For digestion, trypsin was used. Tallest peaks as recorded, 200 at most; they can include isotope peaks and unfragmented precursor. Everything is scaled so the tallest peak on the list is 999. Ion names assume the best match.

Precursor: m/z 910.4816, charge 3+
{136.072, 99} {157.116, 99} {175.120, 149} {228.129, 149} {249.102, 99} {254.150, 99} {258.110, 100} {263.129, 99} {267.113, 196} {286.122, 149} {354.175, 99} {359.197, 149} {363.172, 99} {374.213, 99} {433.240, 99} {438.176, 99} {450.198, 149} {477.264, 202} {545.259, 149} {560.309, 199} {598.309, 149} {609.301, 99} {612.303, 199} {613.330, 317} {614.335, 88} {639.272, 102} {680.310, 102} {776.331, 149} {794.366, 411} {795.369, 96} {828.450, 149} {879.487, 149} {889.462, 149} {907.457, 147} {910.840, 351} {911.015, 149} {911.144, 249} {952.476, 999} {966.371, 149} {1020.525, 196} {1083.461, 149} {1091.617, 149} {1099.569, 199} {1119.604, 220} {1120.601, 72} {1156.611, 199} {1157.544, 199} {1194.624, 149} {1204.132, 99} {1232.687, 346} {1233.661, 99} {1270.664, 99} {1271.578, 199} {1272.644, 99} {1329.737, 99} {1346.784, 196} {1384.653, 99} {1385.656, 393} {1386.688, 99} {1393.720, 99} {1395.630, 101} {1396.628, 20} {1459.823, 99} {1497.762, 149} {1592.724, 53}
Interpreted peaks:
175.120 y1
374.213 y4
612.303 y6
952.476 y10
1099.569 y11
1156.611 y12
1270.664 y13
1384.653 y14
1497.762 y15
267.113 b2
680.310 b7
794.366 b8
907.457 b9
1020.525 b10
1119.604 b11
560.309 b11^2
1232.687 b12
1459.823 b14
889.462 b17^2
1194.624 y24-18^2
249.102 b2-18
1233.661 b25-18^2
1091.617 a11
228.129 NI internal
795.369 b8 iso1
1120.601 b11 iso1
Peptide: EHGGSIVNIIVLLNNGFPTAAHTGAAR (prob. 0.98)
Monoisotopic mass: 2728.4409 Da | Explained intensity: 48% | Cleavages seen: 15 of 26 | Neutral mass: 2728.423 Da | Order not shown by the fragments: E1-H2, G3-V7, P18-A21, H22-T23, G24-A26